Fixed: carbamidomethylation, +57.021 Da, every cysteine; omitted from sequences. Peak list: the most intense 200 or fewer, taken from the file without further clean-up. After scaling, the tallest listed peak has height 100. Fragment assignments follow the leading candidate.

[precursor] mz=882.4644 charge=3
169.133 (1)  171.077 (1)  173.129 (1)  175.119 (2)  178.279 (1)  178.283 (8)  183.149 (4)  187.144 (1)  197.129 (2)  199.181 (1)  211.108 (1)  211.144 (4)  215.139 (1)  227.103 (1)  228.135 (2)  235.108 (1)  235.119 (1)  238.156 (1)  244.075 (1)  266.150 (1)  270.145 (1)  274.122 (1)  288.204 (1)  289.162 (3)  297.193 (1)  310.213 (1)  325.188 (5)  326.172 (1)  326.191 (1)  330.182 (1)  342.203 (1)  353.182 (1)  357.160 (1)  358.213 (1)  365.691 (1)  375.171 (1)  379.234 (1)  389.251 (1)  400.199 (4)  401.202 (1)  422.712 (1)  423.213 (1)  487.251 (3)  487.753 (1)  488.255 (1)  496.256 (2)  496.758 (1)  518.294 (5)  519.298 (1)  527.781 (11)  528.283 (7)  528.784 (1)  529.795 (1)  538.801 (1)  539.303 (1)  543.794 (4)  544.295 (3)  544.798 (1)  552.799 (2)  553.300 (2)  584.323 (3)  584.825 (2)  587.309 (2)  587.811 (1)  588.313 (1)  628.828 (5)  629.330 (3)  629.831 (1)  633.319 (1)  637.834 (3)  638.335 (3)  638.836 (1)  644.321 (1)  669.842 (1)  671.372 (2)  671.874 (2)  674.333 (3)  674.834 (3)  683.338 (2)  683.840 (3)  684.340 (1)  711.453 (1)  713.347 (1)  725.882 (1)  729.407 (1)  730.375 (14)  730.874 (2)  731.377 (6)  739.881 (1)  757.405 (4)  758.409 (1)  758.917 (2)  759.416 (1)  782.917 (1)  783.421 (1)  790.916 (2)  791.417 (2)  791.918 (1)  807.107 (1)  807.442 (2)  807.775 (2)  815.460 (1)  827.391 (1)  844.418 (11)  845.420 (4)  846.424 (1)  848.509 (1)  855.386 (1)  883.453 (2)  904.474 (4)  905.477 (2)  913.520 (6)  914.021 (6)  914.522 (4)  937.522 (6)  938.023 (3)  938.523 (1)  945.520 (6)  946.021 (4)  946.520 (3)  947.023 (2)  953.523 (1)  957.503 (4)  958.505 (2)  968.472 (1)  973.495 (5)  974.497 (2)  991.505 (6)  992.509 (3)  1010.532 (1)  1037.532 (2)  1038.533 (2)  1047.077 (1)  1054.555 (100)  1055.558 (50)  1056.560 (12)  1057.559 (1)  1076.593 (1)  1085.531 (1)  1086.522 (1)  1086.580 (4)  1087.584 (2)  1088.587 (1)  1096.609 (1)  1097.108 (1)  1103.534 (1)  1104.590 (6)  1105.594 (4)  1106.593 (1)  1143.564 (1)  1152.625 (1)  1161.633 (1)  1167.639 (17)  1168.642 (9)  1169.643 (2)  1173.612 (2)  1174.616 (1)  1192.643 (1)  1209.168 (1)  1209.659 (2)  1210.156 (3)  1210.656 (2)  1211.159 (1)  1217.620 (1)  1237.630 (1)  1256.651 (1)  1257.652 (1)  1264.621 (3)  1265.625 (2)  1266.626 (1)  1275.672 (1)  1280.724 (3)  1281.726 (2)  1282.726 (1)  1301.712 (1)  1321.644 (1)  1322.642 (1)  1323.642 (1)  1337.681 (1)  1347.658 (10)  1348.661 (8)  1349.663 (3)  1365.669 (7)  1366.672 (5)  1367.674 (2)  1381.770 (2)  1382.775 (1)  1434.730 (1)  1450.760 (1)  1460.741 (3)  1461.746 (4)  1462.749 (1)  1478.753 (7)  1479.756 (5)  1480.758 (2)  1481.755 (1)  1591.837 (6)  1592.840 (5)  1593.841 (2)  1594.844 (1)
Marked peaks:
175.119 y_1
183.149 internal IP-CO
187.144 internal TI-CO
197.129 internal TI-H2O
211.144 internal IP
215.139 internal TI
228.135 internal LN
235.108 internal FS
235.119 internal HP
274.122 internal LC
288.204 y_2
325.188 internal PLN
326.191 internal PLN M+1
357.160 internal LCT-H2O
358.213 internal PFI
365.691 y_6++
375.171 internal LCT
389.251 y_3
400.199 b_3
401.202 b_3 M+1
422.712 y_7++
423.213 y_7++ M+1
487.251 b_8-H2O++
487.753 b_8-H2O++ M+1
488.255 internal LCTI
496.256 b_8++
496.758 b_8++ M+1
518.294 y_4
519.298 y_4 M+1
527.781 y_9++
528.283 y_9++ M+1
528.784 y_9++ M+2
543.794 b_9-H2O++
544.295 b_9-H2O++ M+1
544.798 b_9-H2O++ M+2
552.799 b_9++
553.300 b_9++ M+1
584.323 y_10++
584.825 y_10++ M+1
633.319 y_5
644.321 b_5
674.333 b_11-H2O++
674.834 b_11-H2O++ M+1
683.338 b_11++
683.840 b_11++ M+1
684.340 b_11++ M+2
713.347 y_6-NH3
729.407 a_6
730.375 y_6
731.377 y_6 M+1
739.881 b_12++
757.405 b_6
758.409 b_6 M+1
759.416 b_6 M+2
827.391 y_7-NH3
844.418 y_7
845.420 y_7 M+1
846.424 y_7 M+2
904.474 b_7
905.477 b_7 M+1
957.503 y_8
958.505 y_8 M+1
973.495 b_8-H2O
974.497 b_8-H2O M+1
991.505 b_8
992.509 b_8 M+1
1037.532 y_9-NH3
1038.533 y_9-NH3 M+1
1054.555 y_9
1055.558 y_9 M+1
1056.560 y_9 M+2
1057.559 y_9 M+3
1076.593 a_9
1086.580 b_9-H2O
1087.584 b_9-H2O M+1
1088.587 b_9-H2O M+2
1104.590 b_9
1105.594 b_9 M+1
1106.593 b_9 M+2
1167.639 y_10
1168.642 y_10 M+1
1169.643 y_10 M+2
1264.621 b_10
1265.625 b_10 M+1
1266.626 b_10 M+2
1280.724 y_11
1281.726 y_11 M+1
1282.726 y_11 M+2
1337.681 a_11
1347.658 b_11-H2O
1348.661 b_11-H2O M+1
1349.663 b_11-H2O M+2
1365.669 b_11
1366.672 b_11 M+1
1367.674 b_11 M+2
1381.770 y_12
1382.775 y_12 M+1
1450.760 a_12
1460.741 b_12-H2O
1461.746 b_12-H2O M+1
1462.749 b_12-H2O M+2
1478.753 b_12
1479.756 b_12 M+1
1480.758 b_12 M+2
1481.755 b_12 M+3
1591.837 b_13
1592.840 b_13 M+1
1593.841 b_13 M+2
1594.844 b_13 M+3
Candidate sequences:
  YVHPFIFSLCTIIPLNPDETLR (prob. 99%)
Molecular formula: C124H189N29O33S | Bonds covered: 18 of 21 | Order not shown by the fragments: Y1-H3, P4-F5

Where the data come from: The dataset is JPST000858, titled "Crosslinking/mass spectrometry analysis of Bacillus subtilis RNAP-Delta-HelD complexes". Sample details: organism: Bacillus subtilis; material: purified RNA polymerase complex; genotype: RNAP from helD and rpoE (delta) deletion strain; treatment: HelD added; extract: SEC-enriched crosslinked peptides; fraction: SEC fraction 5. Digest: trypsin. Measured on Orbitrap Fusion Lumos.